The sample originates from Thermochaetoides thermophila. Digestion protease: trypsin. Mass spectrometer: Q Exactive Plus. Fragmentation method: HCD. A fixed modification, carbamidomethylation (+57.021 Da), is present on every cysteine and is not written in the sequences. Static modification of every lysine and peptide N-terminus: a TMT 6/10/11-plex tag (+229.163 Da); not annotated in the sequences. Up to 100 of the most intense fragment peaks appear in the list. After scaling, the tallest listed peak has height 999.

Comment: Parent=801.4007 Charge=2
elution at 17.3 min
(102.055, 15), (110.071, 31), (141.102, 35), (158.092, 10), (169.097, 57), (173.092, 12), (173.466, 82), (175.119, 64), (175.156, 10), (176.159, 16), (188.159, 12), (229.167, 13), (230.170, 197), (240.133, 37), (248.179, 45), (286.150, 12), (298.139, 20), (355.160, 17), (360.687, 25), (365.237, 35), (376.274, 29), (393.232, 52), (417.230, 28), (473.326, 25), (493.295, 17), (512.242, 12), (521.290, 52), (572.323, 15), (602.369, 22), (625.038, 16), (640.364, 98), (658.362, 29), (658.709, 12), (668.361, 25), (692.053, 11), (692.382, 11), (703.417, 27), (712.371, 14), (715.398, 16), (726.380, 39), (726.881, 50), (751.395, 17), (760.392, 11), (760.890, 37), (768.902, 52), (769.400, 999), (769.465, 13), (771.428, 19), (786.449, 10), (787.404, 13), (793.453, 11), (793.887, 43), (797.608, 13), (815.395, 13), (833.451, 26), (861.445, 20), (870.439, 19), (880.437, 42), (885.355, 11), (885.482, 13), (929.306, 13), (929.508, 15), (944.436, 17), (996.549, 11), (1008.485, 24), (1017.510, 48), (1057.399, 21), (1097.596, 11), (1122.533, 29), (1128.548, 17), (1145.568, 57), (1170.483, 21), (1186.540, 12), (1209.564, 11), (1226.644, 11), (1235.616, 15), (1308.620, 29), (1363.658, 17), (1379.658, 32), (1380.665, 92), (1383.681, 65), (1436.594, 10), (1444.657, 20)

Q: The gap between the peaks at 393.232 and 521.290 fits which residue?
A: The step is 128.058; glutamine (Q) has residue mass 128.059 and matches it.

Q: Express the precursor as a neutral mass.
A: 1600.787 Da, the result of (m/z minus 1.00728) times 2.

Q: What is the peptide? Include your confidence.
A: YQFM[Oxidation]EQNLQR (0.99)

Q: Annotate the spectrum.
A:
y1: 175.119
y5: 658.362
y6: 787.404
y9: 1209.564
b1: 393.232
b2: 521.290
b3: 668.361
b4: 815.395
b5: 944.436
b7: 1186.540
y1-17: 158.092
y2-17: 286.150
y6-18: 769.400
y7-64: 870.439
y8-64: 1017.510
y9-64: 1145.568
b4-64: 751.395
b5-64: 880.437
b7-64: 1122.533
b8-64: 1235.616
a1: 365.237
a2: 493.295
a3: 640.364
immonium E: 102.055
whole tag: 230.170

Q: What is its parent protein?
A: Prefoldin subunit 3 (CTHT_0016360, G0S287, Chaetomium thermophilum), residues 54 to 63.

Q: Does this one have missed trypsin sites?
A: No site was missed.

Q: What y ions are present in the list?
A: y1, y5, y6 and y9.